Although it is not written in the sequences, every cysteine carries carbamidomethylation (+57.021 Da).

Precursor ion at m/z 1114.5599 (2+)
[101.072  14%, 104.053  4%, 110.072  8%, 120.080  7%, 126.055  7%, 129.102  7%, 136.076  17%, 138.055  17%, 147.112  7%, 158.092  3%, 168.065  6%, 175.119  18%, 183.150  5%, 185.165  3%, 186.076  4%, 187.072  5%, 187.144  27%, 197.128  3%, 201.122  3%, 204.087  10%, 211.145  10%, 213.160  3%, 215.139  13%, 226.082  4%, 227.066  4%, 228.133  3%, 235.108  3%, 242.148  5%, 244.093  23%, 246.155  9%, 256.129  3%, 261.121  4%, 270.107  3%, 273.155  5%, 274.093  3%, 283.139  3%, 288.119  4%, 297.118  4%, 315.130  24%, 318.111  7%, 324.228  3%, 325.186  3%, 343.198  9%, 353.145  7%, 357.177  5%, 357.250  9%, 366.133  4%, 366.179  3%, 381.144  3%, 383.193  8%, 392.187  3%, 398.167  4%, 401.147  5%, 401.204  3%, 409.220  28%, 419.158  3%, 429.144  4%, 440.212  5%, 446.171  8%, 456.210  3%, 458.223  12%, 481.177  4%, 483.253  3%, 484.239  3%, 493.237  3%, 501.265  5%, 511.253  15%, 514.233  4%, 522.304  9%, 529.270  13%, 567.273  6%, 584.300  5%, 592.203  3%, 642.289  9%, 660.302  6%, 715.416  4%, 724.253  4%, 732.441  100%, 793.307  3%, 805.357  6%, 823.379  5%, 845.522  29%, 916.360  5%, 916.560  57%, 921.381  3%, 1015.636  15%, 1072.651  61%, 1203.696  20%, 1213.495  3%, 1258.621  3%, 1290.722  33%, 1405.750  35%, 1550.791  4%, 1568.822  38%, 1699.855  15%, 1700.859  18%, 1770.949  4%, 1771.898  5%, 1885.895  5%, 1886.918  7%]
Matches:
1. TIQDAMYDSMGVALPLIYAR, probability 99%
Formula: C99H158N24O30S2
From protein: 2-acylglycerol O-acyltransferase 1 (Mogat1, Q91ZV4)
Location: 246-265
Protein's organism: Mus musculus
Fragment assignments:
175.12 → y1
246.16 → y2
409.22 → y3
522.30 → y4
732.44 → y6
845.52 → y7
916.56 → y8
1015.64 → y9
1072.65 → y10
1203.70 → y11
1290.72 → y12
1405.75 → y13
1568.82 → y14
1699.86 → y15
215.14 → b2
343.20 → b3
458.22 → b4
660.30 → b6
1213.50 → b11
158.09 → y1-NH3
715.42 → y6-NH3
1550.79 → y14-H2O
197.13 → b2-H2O
325.19 → b3-H2O
440.21 → b4-H2O
511.25 → b5-H2O
642.29 → b6-H2O
805.36 → b7-H2O
187.14 → a2
183.15 → LP-CO internal
187.07 → DA internal
211.15 → LP internal
228.13 → GVA internal
235.11 → YA internal
242.15 → IQ internal
244.09 → QD internal
315.13 → QDA internal
318.11 → DAM internal
324.23 → LPL internal
357.18 → IQD internal
366.13 → YDS internal
446.17 → QDAM internal
481.18 → DAMY internal
101.07 → Imm-Q
104.05 → Imm-M
136.08 → Imm-Y
1700.86 → y15+i

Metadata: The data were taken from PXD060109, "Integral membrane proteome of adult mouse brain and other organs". Sample organism: Mus musculus. Sample details: genotype: wild type; material: kidney; extract: integral membrane fraction (carbonate-extracted); time: adult. Cleavage enzyme: trypsin.